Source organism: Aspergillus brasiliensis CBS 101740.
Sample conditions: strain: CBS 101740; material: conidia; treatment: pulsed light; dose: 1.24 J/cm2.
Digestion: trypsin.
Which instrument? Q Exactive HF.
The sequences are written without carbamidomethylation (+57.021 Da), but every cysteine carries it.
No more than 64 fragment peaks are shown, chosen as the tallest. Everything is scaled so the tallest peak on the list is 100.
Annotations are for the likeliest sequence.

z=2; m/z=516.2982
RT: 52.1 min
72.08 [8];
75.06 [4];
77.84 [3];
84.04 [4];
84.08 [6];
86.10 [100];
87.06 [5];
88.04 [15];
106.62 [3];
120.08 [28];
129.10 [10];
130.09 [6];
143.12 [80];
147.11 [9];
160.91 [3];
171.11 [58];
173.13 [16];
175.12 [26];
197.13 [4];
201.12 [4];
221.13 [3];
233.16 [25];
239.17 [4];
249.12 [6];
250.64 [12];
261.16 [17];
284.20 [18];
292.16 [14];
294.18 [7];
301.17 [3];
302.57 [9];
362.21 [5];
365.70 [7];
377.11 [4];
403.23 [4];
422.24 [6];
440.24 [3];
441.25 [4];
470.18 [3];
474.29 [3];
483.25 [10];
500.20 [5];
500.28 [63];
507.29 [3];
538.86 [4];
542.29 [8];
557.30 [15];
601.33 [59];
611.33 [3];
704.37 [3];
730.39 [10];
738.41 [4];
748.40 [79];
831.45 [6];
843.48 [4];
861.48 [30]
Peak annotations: imm. V = 72.08 | imm. E-H2O = 84.04 | imm. L/I = 86.10 | imm. F = 120.08 | a2 = 143.12 | b2 = 171.11 | y1 = 175.12 | int. PV = 197.13 | int. FT-CO = 221.13 | int. LF-CO = 233.16 | int. FT = 249.12 | y4++ = 250.64 | int. LF = 261.16 | b3 = 284.20 | y5-H2O++ = 292.16 | y5++ = 301.17 | int. LFT = 362.21 | y6-H2O++ = 365.70 | y3 = 403.23 | y7-H2O++ = 422.24 | y4-NH3 = 483.25 | y4 = 500.28 | prec-H2O++ = 507.29 | y5 = 601.33 | y6-H2O = 730.39 | y6 = 748.40 | y7-H2O = 843.48 | y7 = 861.48
Peptide: GILFTPVER (0.99)
Modified residues: none
Error: +0.7 ppm
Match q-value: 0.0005
Protein match: Isocitrate dehydrogenase [NAD] subunit 1, mitochondrial (ASPBRDRAFT_129332, A0A1L9UGJ5)
Protein's organism: Aspergillus brasiliensis
Measured neutral mass: 1030.582 Da